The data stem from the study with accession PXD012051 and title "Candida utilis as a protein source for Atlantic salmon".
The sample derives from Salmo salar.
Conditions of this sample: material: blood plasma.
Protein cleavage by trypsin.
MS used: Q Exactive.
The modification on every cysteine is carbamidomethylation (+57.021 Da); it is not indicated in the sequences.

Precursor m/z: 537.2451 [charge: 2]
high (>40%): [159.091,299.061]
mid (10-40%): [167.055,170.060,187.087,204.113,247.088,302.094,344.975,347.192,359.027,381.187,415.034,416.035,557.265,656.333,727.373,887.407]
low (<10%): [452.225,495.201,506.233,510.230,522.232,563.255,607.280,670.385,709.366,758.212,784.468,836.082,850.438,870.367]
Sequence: WCAVGH[Oxidation]AEK 75%
Neutral mass: 1072.476 Da
Ion assignments: imm(W) = 159.091, y5 = 557.265, y7 = 727.373, y6 = 656.333, y8 = 887.407, int. AVGH[Oxidation] = 381.187, y3 = 347.192, y7-H2O = 709.366, y8-NH3 = 870.367